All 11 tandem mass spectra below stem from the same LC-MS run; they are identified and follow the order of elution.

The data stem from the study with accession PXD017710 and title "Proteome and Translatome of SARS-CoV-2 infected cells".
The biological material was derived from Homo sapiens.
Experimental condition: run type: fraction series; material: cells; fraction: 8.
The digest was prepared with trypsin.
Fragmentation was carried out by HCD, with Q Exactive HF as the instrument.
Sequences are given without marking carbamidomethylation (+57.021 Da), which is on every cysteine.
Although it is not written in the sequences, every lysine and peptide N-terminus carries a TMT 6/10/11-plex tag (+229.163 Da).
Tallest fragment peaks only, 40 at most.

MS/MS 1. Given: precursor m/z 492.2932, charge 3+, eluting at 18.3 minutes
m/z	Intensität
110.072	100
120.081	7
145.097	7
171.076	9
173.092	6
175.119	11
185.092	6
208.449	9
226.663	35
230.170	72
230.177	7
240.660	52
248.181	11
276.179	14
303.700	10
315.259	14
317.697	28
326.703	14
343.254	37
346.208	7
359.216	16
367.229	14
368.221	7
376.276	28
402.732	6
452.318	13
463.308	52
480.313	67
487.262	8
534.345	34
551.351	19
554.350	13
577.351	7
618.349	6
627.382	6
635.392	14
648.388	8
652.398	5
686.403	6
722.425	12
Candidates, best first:
- LHATTSTASK (0.99)
Precursor mass error: +1.4 ppm
Precursor neutral mass: 1473.858 Da
Labelled peaks: 110.07 [imm(H)], 145.10 [internal-AT-CO], 173.09 [internal-AT], 230.17 [whole tag], 240.66 [b2++], 276.18 [b3++], 315.26 [a1], 317.70 [b4-H2O++], 326.70 [b4++], 343.25 [b1], 368.22 [b5-H2O++], 376.28 [y1], 452.32 [a2], 463.31 [y2], 480.31 [b2], 534.35 [y3], 551.35 [b3], 635.39 [y4], 652.40 [b4], 722.43 [y5]

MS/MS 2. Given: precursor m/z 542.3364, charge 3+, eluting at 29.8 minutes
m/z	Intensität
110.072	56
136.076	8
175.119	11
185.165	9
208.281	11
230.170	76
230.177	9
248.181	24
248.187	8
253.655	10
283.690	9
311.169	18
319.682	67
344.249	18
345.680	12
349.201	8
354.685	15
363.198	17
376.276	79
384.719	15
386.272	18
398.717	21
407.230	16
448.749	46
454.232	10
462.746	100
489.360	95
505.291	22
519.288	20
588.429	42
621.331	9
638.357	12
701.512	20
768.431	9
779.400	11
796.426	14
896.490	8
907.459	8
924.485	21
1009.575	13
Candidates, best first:
- RHDSAQLVLK (0.99)
Precursor mass error: +2.9 ppm
Precursor neutral mass: 1623.987 Da
Labelled peaks: 110.07 [imm(H)], 230.17 [whole tag], 253.66 [b2-NH3++], 311.17 [b3-NH3++], 319.68 [b3++], 354.69 [b4-NH3++], 363.20 [b4++], 376.28 [y1], 386.27 [b1], 398.72 [b5++], 454.23 [b6-NH3++], 462.75 [b6++], 489.36 [y2], 519.29 [b7++], 588.43 [y3], 621.33 [b3-NH3], 638.36 [b3], 701.51 [y4], 768.43 [a5], 779.40 [b5-NH3], 796.43 [b5], 896.49 [a6], 907.46 [b6-NH3], 924.49 [b6]

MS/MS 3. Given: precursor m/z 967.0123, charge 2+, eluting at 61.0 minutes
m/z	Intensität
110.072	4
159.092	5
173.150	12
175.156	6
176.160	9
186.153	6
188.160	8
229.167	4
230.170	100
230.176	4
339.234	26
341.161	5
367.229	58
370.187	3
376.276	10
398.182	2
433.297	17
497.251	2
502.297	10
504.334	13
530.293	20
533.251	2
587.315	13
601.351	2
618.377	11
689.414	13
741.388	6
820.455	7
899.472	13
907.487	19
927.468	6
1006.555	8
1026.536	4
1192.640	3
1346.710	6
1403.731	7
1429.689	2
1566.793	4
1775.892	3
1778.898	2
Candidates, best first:
- HYGPGWVSMANAGK (0.99)
Precursor mass error: +1.0 ppm
Precursor neutral mass: 1932.010 Da
Labelled peaks: 110.07 [imm(H)], 159.09 [imm(W)], 230.17 [whole tag], 339.23 [a1], 341.16 [internal-PGW], 367.23 [b1], 376.28 [y1], 398.18 [internal-GPGW], 433.30 [y2], 502.30 [a2], 504.33 [y3], 530.29 [b2], 587.32 [b3], 601.35 [y4-NH3], 618.38 [y4], 689.41 [y5], 741.39 [b5], 820.46 [y6], 899.47 [a6], 907.49 [y7], 927.47 [b6], 1006.56 [y8], 1026.54 [b7], 1192.64 [y9], 1346.71 [y11], 1403.73 [y12], 1429.69 [b11], 1566.79 [y13]

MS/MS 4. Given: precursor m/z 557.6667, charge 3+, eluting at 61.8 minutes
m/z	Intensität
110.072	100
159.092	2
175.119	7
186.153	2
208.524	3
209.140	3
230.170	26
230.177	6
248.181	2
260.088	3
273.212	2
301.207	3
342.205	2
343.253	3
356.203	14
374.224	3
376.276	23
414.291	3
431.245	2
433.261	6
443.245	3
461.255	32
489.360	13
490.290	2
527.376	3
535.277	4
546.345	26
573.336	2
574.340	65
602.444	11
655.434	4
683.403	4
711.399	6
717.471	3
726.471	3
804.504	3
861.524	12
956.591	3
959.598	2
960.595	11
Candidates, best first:
- GSSLHVGSDLLK (0.99)
Precursor mass error: +0.8 ppm
Precursor neutral mass: 1669.978 Da
Labelled peaks: 110.07 [imm(H)], 230.17 [whole tag], 260.09 [internal-GSD], 342.21 [internal-DLL], 356.20 [b5++], 374.22 [b2], 376.28 [y1], 433.26 [a3], 443.25 [b3-H2O], 461.26 [b3], 489.36 [y2], 535.28 [b9++], 546.35 [a4], 574.34 [b4], 602.44 [y3], 683.40 [a5], 711.40 [b5], 717.47 [y4], 804.50 [y5], 861.52 [y6], 960.60 [y7]

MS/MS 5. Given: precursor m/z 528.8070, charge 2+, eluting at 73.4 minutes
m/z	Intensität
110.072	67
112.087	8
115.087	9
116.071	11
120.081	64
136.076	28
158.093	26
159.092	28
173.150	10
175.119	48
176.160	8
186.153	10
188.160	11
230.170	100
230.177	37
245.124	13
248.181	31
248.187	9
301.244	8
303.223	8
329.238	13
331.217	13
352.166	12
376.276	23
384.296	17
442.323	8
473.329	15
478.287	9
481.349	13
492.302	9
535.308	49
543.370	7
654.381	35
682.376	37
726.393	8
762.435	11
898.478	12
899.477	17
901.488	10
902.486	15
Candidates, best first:
- TFGFLSR (0.98)
Precursor mass error: +2.6 ppm
Precursor neutral mass: 1055.599 Da
Labelled peaks: 112.09 [imm(R-NH3)], 120.08 [imm(F)], 158.09 [y1-NH3], 175.12 [y1], 230.17 [whole tag], 245.12 [y2-NH3], 303.22 [a1], 331.22 [b1], 352.17 [internal-FGF], 478.29 [b2], 535.31 [b3], 654.38 [a4], 682.38 [b4], 726.39 [y6]

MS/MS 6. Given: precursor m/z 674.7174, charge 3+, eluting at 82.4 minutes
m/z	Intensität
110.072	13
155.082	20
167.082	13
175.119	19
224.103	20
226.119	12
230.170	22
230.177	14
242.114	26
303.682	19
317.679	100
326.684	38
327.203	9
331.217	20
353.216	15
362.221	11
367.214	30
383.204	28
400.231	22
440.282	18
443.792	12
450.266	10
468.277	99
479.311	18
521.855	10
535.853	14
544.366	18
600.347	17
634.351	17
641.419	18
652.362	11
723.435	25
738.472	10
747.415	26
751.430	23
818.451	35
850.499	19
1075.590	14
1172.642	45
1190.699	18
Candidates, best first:
- THPSVVPGSIAFSLPQR (0.99)
Precursor mass error: +2.1 ppm
Precursor neutral mass: 2021.130 Da
Labelled peaks: 110.07 [imm(H)], 155.08 [internal-PG], 175.12 [y1], 224.10 [internal-PGS-H2O], 226.12 [internal-PQ], 230.17 [whole tag], 242.11 [internal-PGS], 317.68 [b4-H2O++], 326.68 [b4++], 331.22 [b1], 353.22 [internal-VVPG], 367.21 [b5-H2O++], 383.20 [y3-NH3], 400.23 [y3], 440.28 [a2], 450.27 [b2-H2O], 468.28 [b2], 600.35 [y5], 634.35 [b4-H2O], 652.36 [b4], 723.44 [a5], 747.42 [y6], 751.43 [b5], 818.45 [y7], 850.50 [b6], 1075.59 [y10], 1172.64 [y11]

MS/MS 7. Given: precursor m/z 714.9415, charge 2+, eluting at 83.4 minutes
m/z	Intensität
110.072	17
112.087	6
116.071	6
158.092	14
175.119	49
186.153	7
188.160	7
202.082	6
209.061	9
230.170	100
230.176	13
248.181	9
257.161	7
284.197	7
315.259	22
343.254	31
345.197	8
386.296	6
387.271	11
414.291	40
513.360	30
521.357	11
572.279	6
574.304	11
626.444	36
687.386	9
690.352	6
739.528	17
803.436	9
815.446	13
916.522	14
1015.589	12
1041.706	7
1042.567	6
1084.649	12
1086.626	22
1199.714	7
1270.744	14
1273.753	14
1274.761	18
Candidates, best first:
- LAVLITNSNVR (0.99)
Precursor mass error: +1.5 ppm
Precursor neutral mass: 1427.868 Da
Labelled peaks: 112.09 [imm(R-NH3)], 158.09 [y1-NH3], 175.12 [y1], 202.08 [internal-NS], 230.17 [whole tag], 257.16 [y2-NH3], 284.20 [internal-AVL], 315.26 [a1], 343.25 [b1], 386.30 [a2], 414.29 [b2], 513.36 [b3], 572.28 [y5-NH3], 626.44 [b4], 690.35 [y6], 739.53 [b5], 803.44 [y7], 916.52 [y8], 1015.59 [y9], 1086.63 [y10]

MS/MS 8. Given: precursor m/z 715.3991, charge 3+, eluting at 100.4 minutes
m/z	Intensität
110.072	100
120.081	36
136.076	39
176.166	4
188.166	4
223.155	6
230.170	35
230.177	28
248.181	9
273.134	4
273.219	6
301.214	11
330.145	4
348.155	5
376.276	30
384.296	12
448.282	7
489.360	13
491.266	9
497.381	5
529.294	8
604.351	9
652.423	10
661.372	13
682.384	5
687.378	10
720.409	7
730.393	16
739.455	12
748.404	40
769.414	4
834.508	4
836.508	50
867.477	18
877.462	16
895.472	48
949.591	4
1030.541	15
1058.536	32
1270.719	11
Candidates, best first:
- SSSLGSFYHLPSYLK (0.99)
Precursor mass error: +1.6 ppm
Precursor neutral mass: 2143.175 Da
Labelled peaks: 110.07 [imm(H)], 120.08 [imm(F)], 136.08 [imm(Y)], 230.17 [whole tag], 330.15 [internal-PSY-H2O], 348.16 [internal-PSY], 376.28 [y1], 489.36 [y2], 491.27 [b3], 604.35 [b4], 652.42 [y3], 661.37 [b5], 720.41 [a6], 730.39 [b6-H2O], 739.46 [y4], 748.40 [b6], 836.51 [y5], 867.48 [a7], 877.46 [b7-H2O], 895.47 [b7], 949.59 [y6], 1030.54 [a8], 1058.54 [b8]

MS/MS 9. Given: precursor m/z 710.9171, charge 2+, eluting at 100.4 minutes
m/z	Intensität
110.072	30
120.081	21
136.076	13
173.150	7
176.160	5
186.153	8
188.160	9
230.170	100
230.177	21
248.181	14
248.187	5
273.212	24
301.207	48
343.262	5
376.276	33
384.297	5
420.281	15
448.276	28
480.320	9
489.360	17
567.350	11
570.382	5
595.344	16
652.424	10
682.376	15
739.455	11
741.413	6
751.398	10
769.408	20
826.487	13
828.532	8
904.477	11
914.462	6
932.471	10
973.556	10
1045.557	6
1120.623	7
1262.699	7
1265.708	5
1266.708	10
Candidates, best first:
- AFFSSYLK (0.99)
Precursor mass error: +2.0 ppm
Precursor neutral mass: 1419.820 Da
Labelled peaks: 120.08 [imm(F)], 136.08 [imm(Y)], 230.17 [whole tag], 273.21 [a1], 301.21 [b1], 376.28 [y1], 420.28 [a2], 448.28 [b2], 489.36 [y2], 567.35 [a3], 595.34 [b3], 652.42 [y3], 682.38 [b4], 739.46 [y4], 741.41 [a5], 751.40 [b5-H2O], 769.41 [b5], 826.49 [y5], 904.48 [a6], 914.46 [b6-H2O], 932.47 [b6], 973.56 [y6], 1045.56 [b7], 1120.62 [y7]

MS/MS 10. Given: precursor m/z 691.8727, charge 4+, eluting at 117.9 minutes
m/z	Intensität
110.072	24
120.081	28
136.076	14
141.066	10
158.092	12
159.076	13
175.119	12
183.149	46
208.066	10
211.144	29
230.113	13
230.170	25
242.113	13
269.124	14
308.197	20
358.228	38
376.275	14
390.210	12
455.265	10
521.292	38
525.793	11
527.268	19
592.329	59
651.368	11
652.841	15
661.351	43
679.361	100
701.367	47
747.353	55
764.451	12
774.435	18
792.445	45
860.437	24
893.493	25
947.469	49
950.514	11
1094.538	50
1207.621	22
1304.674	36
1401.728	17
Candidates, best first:
- QYASLTGTQALPPLFSLGYHQSR (0.99)
Precursor mass error: +2.5 ppm
Precursor neutral mass: 2763.462 Da
Labelled peaks: 110.07 [imm(H)], 120.08 [imm(F)], 136.08 [imm(Y)], 141.07 [internal-AS-H2O], 158.09 [y1-NH3], 159.08 [internal-AS], 175.12 [y1], 183.15 [internal-LP-CO], 211.14 [internal-LP], 230.11 [internal-TQ], 230.17 [whole tag], 308.20 [internal-LPP], 358.23 [b1], 390.21 [y3], 455.27 [internal-PPLF], 521.29 [b2], 527.27 [y4], 592.33 [b3], 651.37 [a4], 652.84 [y11++], 661.35 [b4-H2O], 679.36 [b4], 701.37 [y12++], 747.35 [y6], 764.45 [a5], 774.44 [b5-H2O], 792.45 [b5], 860.44 [y7], 893.49 [b6], 947.47 [y8], 950.51 [b7], 1094.54 [y9], 1207.62 [y10], 1304.67 [y11], 1401.73 [y12]

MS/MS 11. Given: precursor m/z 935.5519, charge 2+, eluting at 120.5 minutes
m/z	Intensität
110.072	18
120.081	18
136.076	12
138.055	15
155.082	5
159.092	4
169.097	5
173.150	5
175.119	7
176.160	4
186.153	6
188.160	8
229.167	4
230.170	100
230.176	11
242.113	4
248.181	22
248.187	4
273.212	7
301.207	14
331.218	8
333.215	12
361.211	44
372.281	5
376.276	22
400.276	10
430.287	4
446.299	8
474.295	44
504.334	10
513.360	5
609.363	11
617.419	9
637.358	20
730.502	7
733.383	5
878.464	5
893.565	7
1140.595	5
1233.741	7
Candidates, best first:
- MLYPGSVYLLQK (0.99)
Precursor mass error: +2.8 ppm
Precursor neutral mass: 1869.089 Da
Labelled peaks: 136.08 [imm(Y)], 155.08 [internal-PG], 230.17 [whole tag], 242.11 [internal-PGS], 333.22 [a1], 361.21 [b1], 376.28 [y1], 446.30 [a2], 474.30 [b2], 504.33 [y2], 609.36 [a3], 617.42 [y3], 637.36 [b3], 730.50 [y4], 878.46 [b6], 893.57 [y5], 1140.60 [b8], 1233.74 [y9]